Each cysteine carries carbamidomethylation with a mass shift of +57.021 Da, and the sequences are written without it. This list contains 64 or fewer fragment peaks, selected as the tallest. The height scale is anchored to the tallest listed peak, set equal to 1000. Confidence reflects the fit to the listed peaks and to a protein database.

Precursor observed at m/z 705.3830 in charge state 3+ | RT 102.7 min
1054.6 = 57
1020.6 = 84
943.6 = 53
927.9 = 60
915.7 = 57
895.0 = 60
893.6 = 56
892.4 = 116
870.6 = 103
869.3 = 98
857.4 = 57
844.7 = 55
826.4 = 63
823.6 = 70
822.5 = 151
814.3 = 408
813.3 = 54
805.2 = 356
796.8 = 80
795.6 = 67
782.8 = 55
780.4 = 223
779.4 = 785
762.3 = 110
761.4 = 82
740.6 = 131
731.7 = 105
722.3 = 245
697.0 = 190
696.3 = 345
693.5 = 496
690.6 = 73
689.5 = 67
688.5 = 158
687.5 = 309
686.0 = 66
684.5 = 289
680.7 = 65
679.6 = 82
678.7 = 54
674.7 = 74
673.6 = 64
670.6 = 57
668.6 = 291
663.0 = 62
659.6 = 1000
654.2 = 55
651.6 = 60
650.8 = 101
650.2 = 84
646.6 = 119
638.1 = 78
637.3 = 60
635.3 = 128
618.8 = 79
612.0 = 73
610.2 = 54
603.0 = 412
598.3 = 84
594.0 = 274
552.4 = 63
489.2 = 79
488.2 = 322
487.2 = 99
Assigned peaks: 488.2 = y4; 489.2 = y4+i; 598.3 = y11^2; 603.0 = b11-H2O^2; 612.0 = b11^2; 635.3 = y5; 659.6 = b12-H2O^2; 668.6 = b12^2; 697.0 = b13^2; 722.3 = y6; 740.6 = b14^2; 761.4 = y7-H2O or y14^2; 762.3 = y7-NH3; 779.4 = y7; 780.4 = y7+i; 814.3 = b15^2; 822.5 = b7; 823.6 = b7+i; 892.4 = y8; 893.6 = y8+i; 1020.6 = b9
Best candidate: RLNLPDLPTTTIGSFPQ[+0.9840]SR 0.90
Mods: deamidation on Q17 | Error: +4.9 ppm | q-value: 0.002 | Protein: 5-methyltetrahydropteroyltriglutamate--homocysteine methyltransferase (metE, A6QE38) | Taxon: Staphylococcus aureus | Neutral mass: 2113.127 Da

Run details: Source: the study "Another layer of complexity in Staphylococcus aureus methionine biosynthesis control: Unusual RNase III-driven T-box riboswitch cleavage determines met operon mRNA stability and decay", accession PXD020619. Taxon: Staphylococcus aureus subsp. aureus str. Newman. Sample conditions: strain: Newman; material: cells; medium: chemically defined medium without methionine; treatment: methionine addition after methionine deprivation; dose: 10 mM methionine; time: 60 min after methionine addition; method: Orbitrap Elite, label-free. Digestion protease: trypsin. Fragmented by CID. Fragment masses are of low resolution, good to about 0.5 m/z.